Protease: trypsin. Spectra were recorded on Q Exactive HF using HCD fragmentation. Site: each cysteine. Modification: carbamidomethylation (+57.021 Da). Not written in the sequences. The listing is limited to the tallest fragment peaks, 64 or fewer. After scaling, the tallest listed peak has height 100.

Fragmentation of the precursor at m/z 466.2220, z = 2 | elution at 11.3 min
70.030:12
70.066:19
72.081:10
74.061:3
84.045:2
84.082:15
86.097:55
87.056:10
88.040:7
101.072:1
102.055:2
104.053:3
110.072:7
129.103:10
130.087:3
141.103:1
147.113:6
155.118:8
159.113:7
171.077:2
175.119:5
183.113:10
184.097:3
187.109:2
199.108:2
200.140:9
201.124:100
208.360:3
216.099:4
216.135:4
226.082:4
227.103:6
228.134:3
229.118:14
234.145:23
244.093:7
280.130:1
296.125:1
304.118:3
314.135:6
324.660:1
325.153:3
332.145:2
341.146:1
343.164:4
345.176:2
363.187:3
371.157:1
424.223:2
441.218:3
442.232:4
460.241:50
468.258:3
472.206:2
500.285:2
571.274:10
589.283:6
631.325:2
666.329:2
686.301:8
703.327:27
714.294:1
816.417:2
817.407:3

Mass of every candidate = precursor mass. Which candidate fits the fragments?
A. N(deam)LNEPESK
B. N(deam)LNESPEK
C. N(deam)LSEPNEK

Candidate A.

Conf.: firm, 99%
Fragment matches: 147.113 -> y_1, 234.145 -> y_2, 363.187 -> y_3, 460.241 -> y_4, 589.283 -> y_5, 703.327 -> y_6, 816.417 -> y_7, 229.118 -> b_2, 343.164 -> b_3, 472.206 -> b_4, 129.103 -> y_1-H2O, 130.087 -> y_1-NH3, 216.135 -> y_2-H2O, 345.176 -> y_3-H2O, 442.232 -> y_4-H2O, 571.274 -> y_5-H2O, 686.301 -> y_6-NH3, 325.153 -> b_3-H2O, 88.040 -> a_1, 201.124 -> a_2, 199.108 -> internal EP-CO, 200.140 -> internal LN-CO, 216.099 -> internal NE-CO, 226.082 -> internal NE-H2O, 227.103 -> internal EP, 228.134 -> internal LN, 244.093 -> internal NE, 296.125 -> internal PES-H2O, 314.135 -> internal PES, 341.146 -> internal NEP, 70.066 -> imm. P, 84.045 -> imm. E-H2O, 84.082 -> imm. K-NH3, 86.097 -> imm. L/I, 87.056 -> imm. N, 102.055 -> imm. E